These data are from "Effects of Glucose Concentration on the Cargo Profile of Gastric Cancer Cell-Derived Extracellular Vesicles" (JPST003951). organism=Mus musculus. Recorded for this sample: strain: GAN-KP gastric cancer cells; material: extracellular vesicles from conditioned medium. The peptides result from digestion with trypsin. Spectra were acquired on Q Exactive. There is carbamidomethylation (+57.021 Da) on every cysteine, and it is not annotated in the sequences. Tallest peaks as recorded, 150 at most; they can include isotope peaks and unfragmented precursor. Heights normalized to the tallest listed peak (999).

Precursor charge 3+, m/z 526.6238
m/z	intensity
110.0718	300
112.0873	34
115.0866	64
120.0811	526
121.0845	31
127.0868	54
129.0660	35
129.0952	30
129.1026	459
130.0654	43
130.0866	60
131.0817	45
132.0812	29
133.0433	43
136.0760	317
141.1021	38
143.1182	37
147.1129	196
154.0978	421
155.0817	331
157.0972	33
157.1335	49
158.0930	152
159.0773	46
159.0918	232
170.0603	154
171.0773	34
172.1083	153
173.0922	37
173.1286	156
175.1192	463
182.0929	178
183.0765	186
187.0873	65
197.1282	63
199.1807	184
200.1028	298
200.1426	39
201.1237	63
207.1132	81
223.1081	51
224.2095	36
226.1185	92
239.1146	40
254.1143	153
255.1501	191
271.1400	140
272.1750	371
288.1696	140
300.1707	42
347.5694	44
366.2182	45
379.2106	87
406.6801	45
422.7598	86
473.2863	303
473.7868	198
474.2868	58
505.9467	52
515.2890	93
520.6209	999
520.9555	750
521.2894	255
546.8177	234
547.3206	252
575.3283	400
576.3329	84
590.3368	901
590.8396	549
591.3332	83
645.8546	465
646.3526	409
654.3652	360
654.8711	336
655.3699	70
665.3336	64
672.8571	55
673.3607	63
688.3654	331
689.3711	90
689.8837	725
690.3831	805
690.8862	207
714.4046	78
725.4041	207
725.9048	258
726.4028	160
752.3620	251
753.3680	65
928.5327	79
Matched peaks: 175.12 y1 +R, 379.21 y3 +GF, 575.33 y5 +PV, 288.17 y5(2+), 366.22 y6(2+) +R, 422.76 y7(2+) +L, 473.29 y8(2+) +T, 546.82 y9(2+) +F, 590.34 y10(2+) +S, 654.37 y11(2+) +Q, 689.88 y12(2+) +A, 725.40 y13(2+) +A, 200.10 b2 +QA, 271.14 b3 +A, 158.09 y1-NH3, 714.40 y6-NH3, 928.53 y8-NH3, 645.85 y11-NH3(2+), 182.09 b2-H2O, 183.08 b2-NH3, 254.11 b3-NH3, 172.11 a2, 520.62 precursor-H2O(3+), 129.10 int VG-CO, 157.10 int VG, 197.13 int PV, 112.09 imm R-NH3, 120.08 imm F, 121.08 imm F isotope, 473.79 y8(2+) isotope, 474.29 y8(2+) 2nd isotope, 520.96 precursor-H2O(3+) isotope, 521.29 precursor-H2O(3+) 2nd isotope, 547.32 y9(2+) isotope, 576.33 y5 isotope, 590.84 y10(2+) isotope, 646.35 y11-NH3(2+) isotope, 654.87 y11(2+) isotope, 655.37 y11(2+) 2nd isotope, 690.38 y12(2+) isotope, 690.89 y12(2+) 2nd isotope, 725.90 y13(2+) isotope, 726.40 y13(2+) 2nd isotope
Best match: QAAQSFTLRPVGFR - almost certain, 99%
Monoisotopic mass: 1576.8474 Da
Error: +1.4 ppm
Matched intensity: 70%
Bonds covered: 11 of 13
Organism: Mus musculus
Observed mass: 1576.850 Da
Order not shown by the fragments: P10-V11, G12-F13